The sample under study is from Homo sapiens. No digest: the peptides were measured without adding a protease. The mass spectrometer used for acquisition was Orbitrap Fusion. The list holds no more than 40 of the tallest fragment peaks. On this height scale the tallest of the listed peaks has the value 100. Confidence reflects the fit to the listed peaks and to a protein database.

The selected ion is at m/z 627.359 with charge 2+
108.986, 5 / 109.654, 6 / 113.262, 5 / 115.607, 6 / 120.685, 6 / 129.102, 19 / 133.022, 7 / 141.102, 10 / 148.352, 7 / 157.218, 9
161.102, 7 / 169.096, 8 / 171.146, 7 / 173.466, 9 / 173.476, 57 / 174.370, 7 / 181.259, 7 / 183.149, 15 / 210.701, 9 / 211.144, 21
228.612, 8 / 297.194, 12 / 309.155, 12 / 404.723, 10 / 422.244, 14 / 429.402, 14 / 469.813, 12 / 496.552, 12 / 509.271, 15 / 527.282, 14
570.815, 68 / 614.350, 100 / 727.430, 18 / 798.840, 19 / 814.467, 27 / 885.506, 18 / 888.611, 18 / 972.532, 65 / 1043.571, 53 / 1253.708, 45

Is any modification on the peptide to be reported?
No reportable modification.

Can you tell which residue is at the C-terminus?
The residue is leucine or isoleucine (L/I).

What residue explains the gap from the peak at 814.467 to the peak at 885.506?
Gap of 71.039 observed, consistent with residue mass 71.037 for alanine (A).

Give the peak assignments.
141.102 internal PA-CO; 169.096 internal PA; 183.149 a2+; 211.144 b2+; 297.194 internal PAK; 422.244 b5-H2O+; 509.271 b6-H2O+; 527.282 b6+; 570.815 y12++; 614.350 y6+; 727.430 y7+; 814.467 y8+; 885.506 y9+; 972.532 y10+; 1043.571 y11+; 1253.708 prec+

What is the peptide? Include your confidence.
LPASASLPAKADL
Match probability: 0.99

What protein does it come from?
Amino acid transporter heavy chain SLC3A2 (SLC3A2, P08195), residues 583 to 595.